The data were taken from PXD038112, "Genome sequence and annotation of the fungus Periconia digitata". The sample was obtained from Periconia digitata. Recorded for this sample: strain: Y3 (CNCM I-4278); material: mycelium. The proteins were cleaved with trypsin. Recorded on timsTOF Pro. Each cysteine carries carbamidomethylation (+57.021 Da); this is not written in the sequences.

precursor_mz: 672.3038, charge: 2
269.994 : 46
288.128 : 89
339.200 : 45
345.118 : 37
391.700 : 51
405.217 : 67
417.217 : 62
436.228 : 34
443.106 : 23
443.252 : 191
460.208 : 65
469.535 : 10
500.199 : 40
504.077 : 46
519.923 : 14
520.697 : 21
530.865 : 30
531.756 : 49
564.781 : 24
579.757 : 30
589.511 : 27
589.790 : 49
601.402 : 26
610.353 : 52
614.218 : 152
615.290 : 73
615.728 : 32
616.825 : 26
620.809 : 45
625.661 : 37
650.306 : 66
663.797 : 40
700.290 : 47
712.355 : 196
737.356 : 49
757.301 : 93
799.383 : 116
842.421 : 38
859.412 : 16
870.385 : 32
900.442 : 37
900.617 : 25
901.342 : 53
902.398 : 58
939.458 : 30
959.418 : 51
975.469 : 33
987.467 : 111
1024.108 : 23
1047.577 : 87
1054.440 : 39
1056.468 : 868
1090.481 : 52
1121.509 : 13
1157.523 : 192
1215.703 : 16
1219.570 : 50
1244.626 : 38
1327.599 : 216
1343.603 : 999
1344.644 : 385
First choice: WTPCSPGDPQAK, probability 99%
Calculated mass: 1342.5976 Da
Precursor mass error: -3.4 ppm
Explained intensity: 35%
From protein: vesicle-fusing ATPase (PDIGIT_LOCUS11611, A0A9W4UKV2)
Precursor neutral mass: 1342.593 Da
Residues whose order the peaks leave open: P6-D8, P9-K12
Interpreted peaks: 288.128 [b2]; 345.118 [int. PCS]; 443.252 [y4]; 614.218 [int. PCSPGD]; 712.355 [y7]; 799.383 [y8]; 901.342 [b8]; 959.418 [y9]; 1056.468 [y10]; 1157.523 [y11]